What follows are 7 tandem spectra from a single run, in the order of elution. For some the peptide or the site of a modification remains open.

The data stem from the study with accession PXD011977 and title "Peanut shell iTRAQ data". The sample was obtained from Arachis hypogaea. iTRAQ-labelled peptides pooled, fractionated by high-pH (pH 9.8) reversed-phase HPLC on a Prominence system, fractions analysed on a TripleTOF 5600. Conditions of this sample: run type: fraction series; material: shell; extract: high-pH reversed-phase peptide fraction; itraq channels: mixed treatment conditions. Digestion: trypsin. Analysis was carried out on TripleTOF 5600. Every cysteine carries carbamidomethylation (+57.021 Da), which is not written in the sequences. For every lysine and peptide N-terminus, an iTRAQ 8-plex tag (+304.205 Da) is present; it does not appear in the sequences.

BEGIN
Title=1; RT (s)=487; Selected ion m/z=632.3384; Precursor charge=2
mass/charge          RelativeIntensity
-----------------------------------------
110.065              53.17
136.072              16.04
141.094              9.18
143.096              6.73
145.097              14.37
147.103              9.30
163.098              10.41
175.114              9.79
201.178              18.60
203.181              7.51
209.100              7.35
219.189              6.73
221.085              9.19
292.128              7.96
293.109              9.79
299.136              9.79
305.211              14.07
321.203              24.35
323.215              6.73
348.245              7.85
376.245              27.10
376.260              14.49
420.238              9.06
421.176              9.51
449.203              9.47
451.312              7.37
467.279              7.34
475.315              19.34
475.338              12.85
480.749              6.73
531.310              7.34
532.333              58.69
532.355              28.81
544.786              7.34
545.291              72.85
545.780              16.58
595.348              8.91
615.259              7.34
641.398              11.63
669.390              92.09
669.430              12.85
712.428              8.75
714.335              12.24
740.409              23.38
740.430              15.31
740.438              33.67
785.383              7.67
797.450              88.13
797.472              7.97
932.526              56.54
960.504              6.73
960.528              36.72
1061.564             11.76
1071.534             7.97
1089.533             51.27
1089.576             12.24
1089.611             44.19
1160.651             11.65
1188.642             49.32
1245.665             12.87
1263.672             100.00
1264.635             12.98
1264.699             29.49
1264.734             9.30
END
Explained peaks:
- 376.245: b1
- 475.315: b2
- 532.333: b3
- 669.390: b4
- 740.438: b5
- 797.450: b6
- 960.528: b7
- 1089.576: b8
- 545.291: b8++
- 1188.642: b9
- 449.203: y4-H2O
- 714.335: y7-H2O
- 1071.534: b8-H2O
- 641.398: a4
- 932.526: a7
- 1061.564: a8
- 292.128: internal AGY
- 305.211: intact tag
Putative IDs:
* AVGHAGYEVG, probability 0.99
Modified residues: only the fixed ones
Formula: C49[13C]7H86N15[15N]O17
Precursor error: +4.8 ppm
Backbone bonds with an ion: 9 of 9
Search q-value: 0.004
Residues whose order the peaks leave open: none

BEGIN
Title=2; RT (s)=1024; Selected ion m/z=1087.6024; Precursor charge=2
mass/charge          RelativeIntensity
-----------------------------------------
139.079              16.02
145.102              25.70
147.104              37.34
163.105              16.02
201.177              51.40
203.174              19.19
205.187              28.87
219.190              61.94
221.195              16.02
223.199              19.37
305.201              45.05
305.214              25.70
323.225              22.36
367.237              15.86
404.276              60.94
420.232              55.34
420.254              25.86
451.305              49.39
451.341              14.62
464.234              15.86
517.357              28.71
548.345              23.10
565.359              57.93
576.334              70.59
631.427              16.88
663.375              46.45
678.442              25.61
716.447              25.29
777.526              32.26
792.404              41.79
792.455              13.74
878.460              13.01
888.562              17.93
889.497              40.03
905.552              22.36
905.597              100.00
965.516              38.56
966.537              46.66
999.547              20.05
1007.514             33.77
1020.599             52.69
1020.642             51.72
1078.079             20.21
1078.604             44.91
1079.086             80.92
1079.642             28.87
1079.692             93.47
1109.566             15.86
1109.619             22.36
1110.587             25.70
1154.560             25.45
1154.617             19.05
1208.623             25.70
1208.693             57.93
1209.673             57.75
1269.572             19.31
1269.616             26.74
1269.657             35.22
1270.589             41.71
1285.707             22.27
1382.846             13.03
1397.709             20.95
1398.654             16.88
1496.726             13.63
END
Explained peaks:
- 565.359: y2
- 678.442: y3
- 777.526: y4
- 1020.599: y6
- 420.232: b1
- 576.334: b3
- 663.375: b4
- 792.404: b5
- 1007.514: b7
- 1154.560: b8
- 1269.572: b9
- 1496.726: b11
- 888.562: y5-NH3
- 548.345: a3
- 1079.086: prec-NH3++
- 305.214: intact tag
Putative IDs:
* DGVSESQFN[Deamidated]QVLNK, probability 0.90
* DGVSESQFNQ[Deamidated]VLNK, probability 0.05
Localization is not certain.
Modified residues: deamidation on N9
Formula: C80[13C]14H152N24[15N]2O32
Precursor error: +19.6 ppm
Backbone bonds with an ion: 10 of 13
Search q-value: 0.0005
Residues whose order the peaks leave open: G2-V3, S6-Q7, N13-K14

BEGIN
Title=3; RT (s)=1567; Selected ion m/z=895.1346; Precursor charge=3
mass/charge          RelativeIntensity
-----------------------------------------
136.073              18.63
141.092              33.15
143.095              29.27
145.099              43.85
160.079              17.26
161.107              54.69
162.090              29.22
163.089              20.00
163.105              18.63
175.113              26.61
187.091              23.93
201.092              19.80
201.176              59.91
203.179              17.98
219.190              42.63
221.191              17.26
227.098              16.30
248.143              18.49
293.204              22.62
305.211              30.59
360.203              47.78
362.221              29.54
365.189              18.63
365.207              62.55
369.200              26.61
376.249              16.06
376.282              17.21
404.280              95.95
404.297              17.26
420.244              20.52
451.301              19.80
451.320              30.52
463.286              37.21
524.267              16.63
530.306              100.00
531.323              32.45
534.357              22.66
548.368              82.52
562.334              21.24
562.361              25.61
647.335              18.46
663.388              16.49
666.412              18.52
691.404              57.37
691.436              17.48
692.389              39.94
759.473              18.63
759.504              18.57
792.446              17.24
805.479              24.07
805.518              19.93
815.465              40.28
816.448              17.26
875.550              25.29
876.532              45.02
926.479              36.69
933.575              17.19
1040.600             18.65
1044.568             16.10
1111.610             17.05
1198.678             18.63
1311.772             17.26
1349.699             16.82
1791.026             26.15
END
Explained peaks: -
Putative IDs: unassigned

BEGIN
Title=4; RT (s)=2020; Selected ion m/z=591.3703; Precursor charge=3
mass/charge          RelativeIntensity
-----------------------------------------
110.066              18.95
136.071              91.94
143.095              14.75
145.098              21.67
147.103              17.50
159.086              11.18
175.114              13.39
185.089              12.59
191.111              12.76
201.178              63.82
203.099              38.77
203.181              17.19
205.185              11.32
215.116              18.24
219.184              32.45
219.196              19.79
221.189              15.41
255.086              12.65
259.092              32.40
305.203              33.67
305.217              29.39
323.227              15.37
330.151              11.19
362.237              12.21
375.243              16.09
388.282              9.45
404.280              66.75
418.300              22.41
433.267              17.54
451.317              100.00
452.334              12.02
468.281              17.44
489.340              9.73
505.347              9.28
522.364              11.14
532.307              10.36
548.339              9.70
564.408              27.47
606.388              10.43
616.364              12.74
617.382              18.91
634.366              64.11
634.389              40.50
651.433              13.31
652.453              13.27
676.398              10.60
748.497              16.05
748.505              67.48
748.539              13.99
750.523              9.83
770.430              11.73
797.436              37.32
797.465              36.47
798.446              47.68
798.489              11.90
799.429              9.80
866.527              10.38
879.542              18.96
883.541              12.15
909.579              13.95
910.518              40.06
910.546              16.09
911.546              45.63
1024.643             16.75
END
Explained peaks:
- 451.317: y1
- 564.408: y2
- 651.433: y3
- 748.497: y4
- 1024.643: y6
- 418.300: b1
- 910.518: b5
- 305.217: intact tag
Putative IDs:
* LSLEYLPSLK as its M+1 isotope, probability 0.90
* LSELYLPSLK as its M+1 isotope, probability 0.10
The peaks leave doubt about the order of one residue pair.
Modified residues: only the fixed ones
Formula: C69[13C]14H139N17[15N]2O22
Backbone bonds with an ion: 7 of 9
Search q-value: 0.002
Residues whose order the peaks leave open: S2-E4

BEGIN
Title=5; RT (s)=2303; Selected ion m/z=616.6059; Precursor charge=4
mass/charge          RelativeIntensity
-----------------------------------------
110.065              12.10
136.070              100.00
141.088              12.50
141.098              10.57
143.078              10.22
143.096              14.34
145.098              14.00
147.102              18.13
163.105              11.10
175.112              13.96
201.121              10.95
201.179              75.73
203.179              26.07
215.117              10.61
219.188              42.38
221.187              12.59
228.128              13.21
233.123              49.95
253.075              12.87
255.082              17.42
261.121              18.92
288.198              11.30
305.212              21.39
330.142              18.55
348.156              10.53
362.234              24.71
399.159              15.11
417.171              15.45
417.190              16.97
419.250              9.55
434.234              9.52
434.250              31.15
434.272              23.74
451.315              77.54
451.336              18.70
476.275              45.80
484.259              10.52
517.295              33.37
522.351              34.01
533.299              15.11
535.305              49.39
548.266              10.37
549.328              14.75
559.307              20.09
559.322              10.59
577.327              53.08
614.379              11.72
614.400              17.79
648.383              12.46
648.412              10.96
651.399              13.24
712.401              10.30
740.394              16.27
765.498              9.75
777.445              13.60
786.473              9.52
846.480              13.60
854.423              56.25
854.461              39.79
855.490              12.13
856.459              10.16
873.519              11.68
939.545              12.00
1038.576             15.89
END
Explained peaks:
- 451.315: y1
- 522.351: y2
- 651.399: y3
- 362.234: b1
- 476.275: b2
- 577.327: b3
- 740.394: b4
- 854.423: b5
- 559.307: b3-H2O
- 549.328: a3
- 330.142: internal PYS-H2O
- 348.156: internal PYS
- 548.266: internal PYSSI
- 305.212: intact tag
Putative IDs:
* GNTYNIAPYSSILLEAK as its M+1 isotope, probability 0.99
Modified residues: only the fixed ones
Formula: C98[13C]14H180N26[15N]2O33
Backbone bonds with an ion: 8 of 16
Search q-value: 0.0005
Residues whose order the peaks leave open: I6-L14

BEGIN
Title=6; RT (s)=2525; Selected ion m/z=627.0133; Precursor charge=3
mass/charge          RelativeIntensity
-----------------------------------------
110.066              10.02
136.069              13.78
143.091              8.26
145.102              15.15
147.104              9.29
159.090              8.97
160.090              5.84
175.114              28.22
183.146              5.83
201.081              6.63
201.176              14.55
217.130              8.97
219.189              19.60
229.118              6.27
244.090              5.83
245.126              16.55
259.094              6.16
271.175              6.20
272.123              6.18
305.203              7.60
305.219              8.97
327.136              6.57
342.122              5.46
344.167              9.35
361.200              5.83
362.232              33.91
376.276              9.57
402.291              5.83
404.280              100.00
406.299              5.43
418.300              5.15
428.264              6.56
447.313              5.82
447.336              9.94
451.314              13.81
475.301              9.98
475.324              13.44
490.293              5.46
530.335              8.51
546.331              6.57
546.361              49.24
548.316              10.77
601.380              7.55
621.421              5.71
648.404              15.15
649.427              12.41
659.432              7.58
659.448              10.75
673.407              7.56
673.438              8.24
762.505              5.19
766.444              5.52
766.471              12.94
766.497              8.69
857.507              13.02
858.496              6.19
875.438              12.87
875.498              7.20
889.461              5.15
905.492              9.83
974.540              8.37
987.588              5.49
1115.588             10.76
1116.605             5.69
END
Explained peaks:
- 361.200: y2
- 875.438: y7
- 362.232: b1
- 475.324: b2
- 546.361: b3
- 659.432: b4
- 905.492: b6
- 344.167: y2-NH3
- 272.123: internal DVG
- 159.090: imm W
Putative IDs:
* GIALMDVGNETIWR, probability 0.99
Modified residues: only the fixed ones
Formula: C76[13C]7H135N22[15N]O24S
Precursor error: +10.9 ppm
Backbone bonds with an ion: 7 of 13
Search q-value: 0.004
Residues whose order the peaks leave open: M5-D6, G8-I12, W13-R14

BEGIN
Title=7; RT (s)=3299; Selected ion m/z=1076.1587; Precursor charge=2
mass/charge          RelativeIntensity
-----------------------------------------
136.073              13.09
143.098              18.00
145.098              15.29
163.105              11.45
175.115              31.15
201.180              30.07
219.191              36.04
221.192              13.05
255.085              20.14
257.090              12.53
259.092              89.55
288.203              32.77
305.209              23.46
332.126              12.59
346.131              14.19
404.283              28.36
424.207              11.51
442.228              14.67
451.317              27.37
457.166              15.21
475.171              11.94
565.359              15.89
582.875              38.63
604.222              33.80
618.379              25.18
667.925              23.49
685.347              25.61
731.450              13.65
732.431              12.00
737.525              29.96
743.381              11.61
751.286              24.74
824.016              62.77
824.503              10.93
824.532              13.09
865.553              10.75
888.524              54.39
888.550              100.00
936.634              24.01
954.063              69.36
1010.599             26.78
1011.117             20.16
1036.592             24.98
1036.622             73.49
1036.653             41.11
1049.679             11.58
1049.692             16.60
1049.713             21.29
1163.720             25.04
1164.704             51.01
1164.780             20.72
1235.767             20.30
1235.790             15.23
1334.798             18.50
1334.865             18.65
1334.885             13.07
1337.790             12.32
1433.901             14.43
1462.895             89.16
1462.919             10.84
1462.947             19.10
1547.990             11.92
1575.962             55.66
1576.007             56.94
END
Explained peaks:
- 737.525: b1
- 936.634: b4
- 1049.692: b5
- 1164.704: b6
- 1235.767: b7
- 618.379: b7++
- 667.925: b8++
- 1462.895: b9
- 1575.962: b10
- 824.016: b11++
- 888.524: b12++
- 954.063: b13++
- 1010.599: b14++
- 1547.990: a10
Putative IDs:
* KGAALN[Deamidated]AVQIAEMLL, probability 0.98
Modified residues: deamidation on N6
Formula: C82[13C]14H167N23[15N]2O27S
Precursor error: +20.2 ppm
Backbone bonds with an ion: 12 of 14
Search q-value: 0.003
Residues whose order the peaks leave open: G2-A4